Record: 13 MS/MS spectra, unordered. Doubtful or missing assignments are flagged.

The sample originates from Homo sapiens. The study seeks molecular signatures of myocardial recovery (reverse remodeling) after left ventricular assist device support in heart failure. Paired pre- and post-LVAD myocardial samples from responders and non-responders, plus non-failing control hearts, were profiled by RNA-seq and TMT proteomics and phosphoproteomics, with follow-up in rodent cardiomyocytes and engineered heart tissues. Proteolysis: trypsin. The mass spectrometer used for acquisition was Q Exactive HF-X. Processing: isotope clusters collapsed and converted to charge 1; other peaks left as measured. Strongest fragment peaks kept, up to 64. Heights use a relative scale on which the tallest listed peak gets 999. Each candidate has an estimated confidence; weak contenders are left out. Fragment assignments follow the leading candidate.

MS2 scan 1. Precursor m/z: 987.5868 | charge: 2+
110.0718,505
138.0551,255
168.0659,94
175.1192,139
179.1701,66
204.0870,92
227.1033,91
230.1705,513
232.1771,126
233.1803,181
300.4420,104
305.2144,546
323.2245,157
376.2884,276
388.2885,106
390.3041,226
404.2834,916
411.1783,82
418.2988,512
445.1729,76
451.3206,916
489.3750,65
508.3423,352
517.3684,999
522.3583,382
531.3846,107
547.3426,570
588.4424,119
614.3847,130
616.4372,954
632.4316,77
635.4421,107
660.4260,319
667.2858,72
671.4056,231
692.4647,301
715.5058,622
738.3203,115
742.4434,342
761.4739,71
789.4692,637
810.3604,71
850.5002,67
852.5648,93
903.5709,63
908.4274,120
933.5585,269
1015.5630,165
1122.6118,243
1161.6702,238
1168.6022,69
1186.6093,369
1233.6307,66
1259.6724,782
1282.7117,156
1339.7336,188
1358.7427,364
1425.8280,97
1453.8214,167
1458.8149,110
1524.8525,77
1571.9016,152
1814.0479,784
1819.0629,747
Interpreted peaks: imm. H 110.07, cleaved tag 305.21, a(1) 376.29, b(1) 404.28, y(1) 451.32, a(2) 489.38, b(2) 517.37, y(2) 522.36, a(3) 588.44, b(3) 616.44, y(3) 635.44, y(4) 692.46, b(4) 715.51, b(5) 852.56, y(8) 1122.61, y(9) 1259.67, b(9) 1282.71, b(10) 1339.73, y(10) 1358.74
Candidates:
1. (+304.21)-VLVVHD(-18.01)GFEGLAK(+304.21) 55%
2. (+304.21)-VLVVHDGFE(-18.01)GLAK(+304.21) 30%
The site of the modification is ambiguous.
Protein: ATP-dependent 6-phosphofructokinase, muscle type (PFKM, P08237); Protein's organism: Homo sapiens

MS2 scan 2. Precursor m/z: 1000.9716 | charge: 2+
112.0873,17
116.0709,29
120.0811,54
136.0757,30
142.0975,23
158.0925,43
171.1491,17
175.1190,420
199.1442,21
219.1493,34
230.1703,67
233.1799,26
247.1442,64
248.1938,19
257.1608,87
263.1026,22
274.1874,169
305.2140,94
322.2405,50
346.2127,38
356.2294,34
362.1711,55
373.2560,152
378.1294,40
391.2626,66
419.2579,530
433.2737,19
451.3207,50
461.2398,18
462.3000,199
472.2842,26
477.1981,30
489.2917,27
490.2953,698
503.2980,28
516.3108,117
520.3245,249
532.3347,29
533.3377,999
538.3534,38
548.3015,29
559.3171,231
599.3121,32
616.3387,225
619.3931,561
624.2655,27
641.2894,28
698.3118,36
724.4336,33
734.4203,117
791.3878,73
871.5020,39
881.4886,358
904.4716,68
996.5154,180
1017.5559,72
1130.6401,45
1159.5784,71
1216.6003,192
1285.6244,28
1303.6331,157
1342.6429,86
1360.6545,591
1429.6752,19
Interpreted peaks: imm. R-17 112.09, imm. F 120.08, imm. Y 136.08, y(1)-17 158.09, int VV-28 171.15, y(1) 175.12, int VV 199.14, int VF-28 219.15, int VF 247.14, y(2)-17 257.16, int DF 263.10, y(2) 274.19, cleaved tag 305.21, int VFV 346.21, y(3)-17 356.23, int FDV 362.17, y(3) 373.26, int DFD 378.13, a(1) 391.26, b(1) 419.26, int DVFV 461.24, a(2) 462.30, b(2)-18 472.28, int DFDV 477.20, b(2) 490.30, y(4)-17 503.30, y(4) 520.32, y(5) 619.39, b(3)-17 624.27, b(3) 641.29, b(4) 698.31, y(6) 734.42, y(7) 881.49, y(8) 996.52, y(9) 1159.58, y(10) 1216.60, y(11)-18 1285.62, y(11) 1303.63, y(12)-18 1342.64, y(12) 1360.65
Candidates:
1. [+304.2071]-NAC[+47.9847]GSGYDFDVFVVR 40%

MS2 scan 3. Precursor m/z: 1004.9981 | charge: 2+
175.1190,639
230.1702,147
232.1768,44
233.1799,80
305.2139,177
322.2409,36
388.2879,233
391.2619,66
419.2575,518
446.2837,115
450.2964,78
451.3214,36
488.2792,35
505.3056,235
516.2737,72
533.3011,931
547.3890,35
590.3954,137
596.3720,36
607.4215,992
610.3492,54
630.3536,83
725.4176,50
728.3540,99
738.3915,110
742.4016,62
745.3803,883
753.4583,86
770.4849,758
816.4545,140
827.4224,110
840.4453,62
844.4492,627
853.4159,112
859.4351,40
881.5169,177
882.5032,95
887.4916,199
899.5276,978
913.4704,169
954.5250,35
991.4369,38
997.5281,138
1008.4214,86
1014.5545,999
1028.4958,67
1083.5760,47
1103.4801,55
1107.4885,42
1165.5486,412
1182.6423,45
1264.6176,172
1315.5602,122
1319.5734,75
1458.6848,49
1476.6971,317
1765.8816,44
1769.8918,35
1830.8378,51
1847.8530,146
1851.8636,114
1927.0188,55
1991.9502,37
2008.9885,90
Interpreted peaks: y(1) 175.12, cleaved tag 305.21, a(1) 391.26, b(1) 419.26, a(2) 505.31, b(2)-17 516.27, b(2) 533.30, y(2)-17 590.40, int YK[+304.2071] 596.37, y(2) 607.42, b(3) 630.35, int EYK[+304.2071] 725.42, b(4)-17 728.35, b(4) 745.38, y(3)-17 753.46, y(3) 770.48, a(5) 816.45, b(5)-17 827.42, int DEYK[+304.2071] 840.45, b(5) 844.45, y(4)-18 881.52, y(4)-17 882.50, y(4) 899.53, y(5)-17 997.53, y(5) 1014.55, y(6) 1165.55, y(7) 1264.62, y(9)-18 1458.68, y(9) 1476.70, precursor 2008.99
Candidates:
1. [+304.2071]-NNPDVC[+47.9847]DEYK[+304.2071]R 40%

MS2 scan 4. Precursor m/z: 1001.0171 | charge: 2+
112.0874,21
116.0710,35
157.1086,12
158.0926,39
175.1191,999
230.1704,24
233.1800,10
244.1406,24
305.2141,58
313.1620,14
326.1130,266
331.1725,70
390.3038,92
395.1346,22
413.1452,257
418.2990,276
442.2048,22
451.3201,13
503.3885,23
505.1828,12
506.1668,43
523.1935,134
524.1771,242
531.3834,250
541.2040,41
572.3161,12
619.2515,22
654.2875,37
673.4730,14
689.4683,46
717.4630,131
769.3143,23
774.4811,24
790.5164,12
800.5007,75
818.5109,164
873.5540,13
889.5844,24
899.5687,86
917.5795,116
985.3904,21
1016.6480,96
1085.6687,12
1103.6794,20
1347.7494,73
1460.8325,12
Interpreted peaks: imm. R-17 112.09, y(1)-18 157.11, y(1)-17 158.09, y(1) 175.12, cleaved tag 305.21, y(2) 326.11, a(1) 390.30, y(3)-18 395.13, y(3) 413.15, b(1) 418.30, a(2) 503.39, y(4)-18 523.19, y(4)-17 524.18, b(2) 531.38, y(4) 541.20, y(5) 654.29, a(3) 689.47, b(3) 717.46, y(6) 769.31, a(4) 790.52, b(4)-18 800.50, b(4) 818.51, a(5) 889.58, b(5)-18 899.57, b(5) 917.58, y(8) 985.39, b(6) 1016.65, b(7)-18 1085.67, b(7) 1103.68, b(9) 1347.75, b(10) 1460.83
Candidates:
1. [+304.2071]-LLWTVVSEDIQSC[+47.9847]R 40%

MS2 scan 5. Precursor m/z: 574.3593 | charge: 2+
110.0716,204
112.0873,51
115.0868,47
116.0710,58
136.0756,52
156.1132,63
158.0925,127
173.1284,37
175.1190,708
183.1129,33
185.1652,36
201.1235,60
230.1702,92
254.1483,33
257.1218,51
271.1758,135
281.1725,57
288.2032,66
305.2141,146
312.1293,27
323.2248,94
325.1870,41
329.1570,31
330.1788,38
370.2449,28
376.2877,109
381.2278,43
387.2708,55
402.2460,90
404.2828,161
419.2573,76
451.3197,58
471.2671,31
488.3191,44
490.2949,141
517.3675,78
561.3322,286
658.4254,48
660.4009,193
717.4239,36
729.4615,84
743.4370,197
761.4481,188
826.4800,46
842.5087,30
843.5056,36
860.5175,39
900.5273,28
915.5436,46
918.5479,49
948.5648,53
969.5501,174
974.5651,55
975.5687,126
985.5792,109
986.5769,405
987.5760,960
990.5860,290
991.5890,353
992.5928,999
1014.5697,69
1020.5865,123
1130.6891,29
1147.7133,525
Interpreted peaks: imm. R-17 112.09, y(1)-17 158.09, y(1) 175.12, y(2)-17 271.18, y(2) 288.20, cleaved tag 305.21, y(3)-17 370.24, y(3) 387.27, b(1) 419.26, y(4) 488.32, b(2) 490.29, b(3) 561.33, y(6) 658.43, b(4) 660.40, y(7) 729.46, b(5)-18 743.44, b(5) 761.45, b(6)-18 842.51, b(6) 860.52, precursor 1147.71
Candidates:
1. (+304.21)-NAAVTVLR 99%
Protein: T-complex protein 1 subunit theta (CCT8, P50990); Protein's organism: Homo sapiens

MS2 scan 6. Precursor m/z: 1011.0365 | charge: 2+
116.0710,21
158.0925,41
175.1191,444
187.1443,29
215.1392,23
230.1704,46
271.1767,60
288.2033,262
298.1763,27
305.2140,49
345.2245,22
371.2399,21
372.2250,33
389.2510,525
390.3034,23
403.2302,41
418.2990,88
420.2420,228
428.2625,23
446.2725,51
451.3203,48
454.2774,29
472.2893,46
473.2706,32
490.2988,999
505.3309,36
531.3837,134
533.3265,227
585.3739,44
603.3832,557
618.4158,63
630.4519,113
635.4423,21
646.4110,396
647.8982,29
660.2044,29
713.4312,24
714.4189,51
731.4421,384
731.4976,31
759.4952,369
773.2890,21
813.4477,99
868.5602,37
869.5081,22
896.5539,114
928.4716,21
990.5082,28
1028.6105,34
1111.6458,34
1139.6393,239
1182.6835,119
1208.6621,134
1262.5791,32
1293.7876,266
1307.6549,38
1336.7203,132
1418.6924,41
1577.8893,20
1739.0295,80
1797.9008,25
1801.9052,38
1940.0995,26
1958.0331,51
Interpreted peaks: y(1)-17 158.09, y(1) 175.12, int IT-28 187.14, int IT 215.14, y(2)-17 271.18, y(2) 288.20, cleaved tag 305.21, y(3)-18 371.24, y(3)-17 372.23, y(3) 389.25, b(1) 420.24, y(4)-18 472.29, y(4)-17 473.27, y(4) 490.30, a(2) 505.33, b(2) 533.33, y(5)-18 585.37, y(5) 603.38, a(3) 618.42, b(3) 646.41, y(6)-18 713.43, y(6)-17 714.42, y(6) 731.44, a(4) 731.50, b(4) 759.50, a(5) 868.56, b(5) 896.55, a(7) 1111.65, b(7) 1139.64, y(10) 1262.58, b(9) 1418.69
Candidates:
1. [+304.2071]-DLLLHDQC[+47.9847]QITTLR 40%

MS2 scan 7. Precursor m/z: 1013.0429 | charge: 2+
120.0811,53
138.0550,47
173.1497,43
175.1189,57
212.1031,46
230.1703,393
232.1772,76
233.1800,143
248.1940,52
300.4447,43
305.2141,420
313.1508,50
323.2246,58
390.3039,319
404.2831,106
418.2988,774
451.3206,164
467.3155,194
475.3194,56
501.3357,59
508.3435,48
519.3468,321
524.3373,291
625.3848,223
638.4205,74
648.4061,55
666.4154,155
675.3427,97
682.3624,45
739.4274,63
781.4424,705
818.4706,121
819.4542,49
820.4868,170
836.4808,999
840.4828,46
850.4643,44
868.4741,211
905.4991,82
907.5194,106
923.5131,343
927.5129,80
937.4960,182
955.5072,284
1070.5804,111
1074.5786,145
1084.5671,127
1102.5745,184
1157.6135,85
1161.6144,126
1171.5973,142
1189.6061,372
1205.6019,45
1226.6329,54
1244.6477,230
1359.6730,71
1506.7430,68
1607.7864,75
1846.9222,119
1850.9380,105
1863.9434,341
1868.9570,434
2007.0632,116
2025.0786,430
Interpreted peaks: none made
Candidates: unknown

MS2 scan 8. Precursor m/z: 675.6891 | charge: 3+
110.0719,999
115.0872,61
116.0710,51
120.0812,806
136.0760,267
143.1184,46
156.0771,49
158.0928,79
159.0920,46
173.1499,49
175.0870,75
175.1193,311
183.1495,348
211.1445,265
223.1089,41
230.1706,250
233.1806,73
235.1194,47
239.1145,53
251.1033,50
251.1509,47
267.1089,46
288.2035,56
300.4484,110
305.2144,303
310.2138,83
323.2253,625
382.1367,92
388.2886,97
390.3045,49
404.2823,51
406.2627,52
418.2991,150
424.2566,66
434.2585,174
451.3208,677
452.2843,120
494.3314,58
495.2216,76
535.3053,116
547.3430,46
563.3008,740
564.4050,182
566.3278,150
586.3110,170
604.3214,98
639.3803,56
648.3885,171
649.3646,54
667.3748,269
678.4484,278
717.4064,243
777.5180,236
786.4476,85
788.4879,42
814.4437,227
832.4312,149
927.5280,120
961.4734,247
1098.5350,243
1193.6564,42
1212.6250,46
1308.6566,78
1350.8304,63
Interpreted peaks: imm. H 110.07, imm. F 120.08, y(1)-17 158.09, imm. W 159.09, y(1) 175.12, y(2) 288.20, cleaved tag 305.21, int HED 382.14, b(1) 452.28, int IHED 495.22, b(2) 566.33, y(4)-18 586.31, y(4) 604.32, a(3) 639.38, b(3)-18 649.36, b(3) 667.37, y(5) 717.41, a(4) 786.45, b(4) 814.44, y(6) 832.43, b(5) 927.53, y(7) 961.47, y(8) 1098.54, b(8) 1308.66
Candidates:
1. (+304.21)-FNTFIHEDIW(+15.99)NIR 75%

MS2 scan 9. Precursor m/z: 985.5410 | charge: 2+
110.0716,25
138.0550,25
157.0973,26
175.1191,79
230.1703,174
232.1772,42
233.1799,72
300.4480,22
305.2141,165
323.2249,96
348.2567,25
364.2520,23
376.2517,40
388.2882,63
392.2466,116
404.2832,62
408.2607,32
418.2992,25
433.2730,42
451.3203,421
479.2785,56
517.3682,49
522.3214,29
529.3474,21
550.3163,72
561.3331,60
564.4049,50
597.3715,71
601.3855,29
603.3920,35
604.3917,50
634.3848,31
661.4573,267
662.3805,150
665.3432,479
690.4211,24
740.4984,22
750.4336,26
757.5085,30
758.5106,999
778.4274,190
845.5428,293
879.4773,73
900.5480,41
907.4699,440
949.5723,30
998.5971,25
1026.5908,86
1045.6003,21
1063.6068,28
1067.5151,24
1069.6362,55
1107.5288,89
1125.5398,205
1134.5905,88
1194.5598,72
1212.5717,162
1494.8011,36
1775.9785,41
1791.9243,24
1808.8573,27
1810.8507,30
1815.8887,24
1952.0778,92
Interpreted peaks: cleaved tag 305.21, a(1) 364.25, b(1) 392.25, y(1) 451.32, b(2) 479.28, a(3) 522.32, b(3) 550.32, y(2) 564.40, y(3) 661.46, b(4) 665.34, y(4)-18 740.50, a(5) 750.43, y(4) 758.51, b(5) 778.43, y(5) 845.54, a(6) 879.48, b(6) 907.47, y(6)-18 1045.60, y(6) 1063.61, b(7)-18 1107.53, b(7) 1125.54, b(8)-18 1194.56, b(8) 1212.57
Candidates:
1. (+304.21)-SSADLEW(+31.99)SPPLK(+304.21) 90%
Protein: Titin (TTN, Q8WZ42); Protein's organism: Homo sapiens

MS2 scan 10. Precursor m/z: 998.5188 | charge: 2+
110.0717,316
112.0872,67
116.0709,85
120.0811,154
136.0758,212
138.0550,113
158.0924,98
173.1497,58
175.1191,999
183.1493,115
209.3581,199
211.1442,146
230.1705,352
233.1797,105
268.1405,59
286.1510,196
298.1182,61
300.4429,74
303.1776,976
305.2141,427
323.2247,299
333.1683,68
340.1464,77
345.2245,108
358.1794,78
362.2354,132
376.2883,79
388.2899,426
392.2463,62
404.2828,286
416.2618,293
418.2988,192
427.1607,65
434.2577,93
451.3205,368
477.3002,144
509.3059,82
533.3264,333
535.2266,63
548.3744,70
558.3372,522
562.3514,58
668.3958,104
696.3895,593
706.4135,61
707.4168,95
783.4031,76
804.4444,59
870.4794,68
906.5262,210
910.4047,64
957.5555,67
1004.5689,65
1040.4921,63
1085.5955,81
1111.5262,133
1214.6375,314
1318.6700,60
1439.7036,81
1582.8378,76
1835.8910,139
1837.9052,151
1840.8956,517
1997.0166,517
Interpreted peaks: imm. R-17 112.09, imm. F 120.08, y(1)-17 158.09, y(1) 175.12, cleaved tag 305.21, b(1) 362.24, y(8)-18(2+) 434.26, b(2) 509.31, y(5) 558.34, b(7) 1040.49, y(10) 1085.60, b(8) 1111.53, y(11) 1214.64
Candidates:
1. (+304.21)-GFGTDEQ(+0.98)AIVDVVANR 99%
Protein: Annexin A7 (ANXA7, P20073); Protein's organism: Homo sapiens

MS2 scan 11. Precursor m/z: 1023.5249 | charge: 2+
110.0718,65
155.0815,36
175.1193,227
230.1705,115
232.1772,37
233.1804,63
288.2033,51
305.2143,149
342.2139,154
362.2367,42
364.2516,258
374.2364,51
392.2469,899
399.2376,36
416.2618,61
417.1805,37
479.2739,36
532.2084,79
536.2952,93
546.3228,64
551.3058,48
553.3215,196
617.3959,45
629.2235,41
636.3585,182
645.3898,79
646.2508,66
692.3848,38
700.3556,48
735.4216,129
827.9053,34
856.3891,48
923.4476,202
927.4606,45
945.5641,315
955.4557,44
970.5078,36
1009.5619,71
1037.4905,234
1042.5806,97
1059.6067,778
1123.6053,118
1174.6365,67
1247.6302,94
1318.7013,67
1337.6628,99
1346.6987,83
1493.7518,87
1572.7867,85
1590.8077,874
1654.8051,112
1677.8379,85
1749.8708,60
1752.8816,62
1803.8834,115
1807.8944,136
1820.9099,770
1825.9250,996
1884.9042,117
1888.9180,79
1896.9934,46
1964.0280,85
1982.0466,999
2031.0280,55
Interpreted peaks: imm. H 110.07, y(1) 175.12, y(2) 288.20, cleaved tag 305.21, a(1) 364.25, b(1) 392.25, y(3)-17 399.24, y(3) 416.26, int PGVM(+31.99) 417.18, int PGVM(+31.99)D 532.21, y(4)-17 536.30, b(3) 546.32, y(4) 553.32, a(4) 617.40, y(5)-64 636.36, b(4) 645.39, int PGVM(+31.99)DN 646.25, y(5) 700.36, y(6)-64 735.42, y(14)(2+) 827.91, b(6) 923.45, b(14)-18(2+) 927.46, y(8)-64 945.56, y(8) 1009.56, b(7) 1037.49, y(9)-64 1059.61, y(9) 1123.61, y(10)-64 1174.64, b(9) 1247.63, a(10) 1318.70, y(11)-64 1337.66, b(10) 1346.70, y(13)-64 1493.75, y(14)-64 1590.81, y(14) 1654.81
Candidates:
1. (+304.21)-SPGVM(+31.99)DNPLVM(+15.99)HQLR 90%
Protein: Myosin-7 (MYH7, P12883); Protein's organism: Homo sapiens

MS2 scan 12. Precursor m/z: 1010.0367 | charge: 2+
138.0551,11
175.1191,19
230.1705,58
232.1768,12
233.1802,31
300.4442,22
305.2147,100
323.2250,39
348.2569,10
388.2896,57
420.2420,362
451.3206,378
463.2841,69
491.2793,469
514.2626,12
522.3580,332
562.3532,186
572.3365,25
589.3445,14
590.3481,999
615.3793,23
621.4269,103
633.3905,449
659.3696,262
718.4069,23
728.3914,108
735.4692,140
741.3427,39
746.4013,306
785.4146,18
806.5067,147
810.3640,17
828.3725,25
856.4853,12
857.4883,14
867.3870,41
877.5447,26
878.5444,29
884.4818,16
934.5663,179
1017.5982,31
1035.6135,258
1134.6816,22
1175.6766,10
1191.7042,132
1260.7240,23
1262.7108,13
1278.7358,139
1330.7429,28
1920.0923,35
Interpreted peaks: cleaved tag 305.21, b(1) 420.24, y(1) 451.32, a(2) 463.28, b(2) 491.28, y(2) 522.36, a(3) 562.35, b(3)-18 572.34, b(3) 590.35, y(3) 621.43, y(4) 735.47, b(4) 741.34, y(5) 806.51, b(5)-18 810.36, b(5) 828.37, b(6)-18 867.39, y(6) 877.54, y(6)+i 878.54, y(7) 934.57, y(8)-18 1017.60, y(8) 1035.61, y(9) 1134.68, y(10) 1191.70, y(11)-18 1260.72, y(11) 1278.74
Candidates:
1. [+304.2071]-DAVC[+47.9847]SGVTGAANVAK[+304.2071] 40%

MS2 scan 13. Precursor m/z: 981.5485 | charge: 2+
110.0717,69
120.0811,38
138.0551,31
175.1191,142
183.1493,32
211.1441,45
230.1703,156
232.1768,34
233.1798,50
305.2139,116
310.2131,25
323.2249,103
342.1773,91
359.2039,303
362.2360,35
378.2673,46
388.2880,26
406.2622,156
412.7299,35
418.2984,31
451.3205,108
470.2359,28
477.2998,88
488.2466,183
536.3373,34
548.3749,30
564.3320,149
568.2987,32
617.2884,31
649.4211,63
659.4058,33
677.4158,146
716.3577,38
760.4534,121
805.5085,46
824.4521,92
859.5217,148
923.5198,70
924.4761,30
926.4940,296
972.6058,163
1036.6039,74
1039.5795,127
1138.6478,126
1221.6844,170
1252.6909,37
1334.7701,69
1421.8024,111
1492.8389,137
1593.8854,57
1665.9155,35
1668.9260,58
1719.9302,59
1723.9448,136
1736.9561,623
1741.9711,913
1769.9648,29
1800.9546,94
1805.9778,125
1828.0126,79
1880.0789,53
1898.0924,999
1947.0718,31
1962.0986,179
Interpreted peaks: y(1) 175.12, cleaved tag 305.21, int VLP 310.21, y(3)-17 342.18, y(3) 359.20, a(1) 378.27, b(1) 406.26, y(4)-18 470.24, b(2) 477.30, y(4) 488.25, a(3) 536.34, b(3) 564.33, int PLVEE 568.30, y(5) 617.29, a(4) 649.42, b(4)-18 659.41, b(4) 677.42, y(6) 716.36, b(5)-64 760.45, b(5) 824.45, b(6)-64 859.52, b(6) 923.52, y(8) 926.49, b(7)-64 972.61, b(7) 1036.60, y(9) 1039.58, y(10) 1138.65, y(11)-64 1221.68, y(12)-64 1334.77, y(13)-64 1421.80, y(14)-64 1492.84, b(14)-18 1769.96, precursor 1962.10
Candidates:
1. (+304.21)-TASLM(+15.99)VLPLVEEPSR 99%
Protein: Titin (TTN, Q8WZ42); Protein's organism: Homo sapiens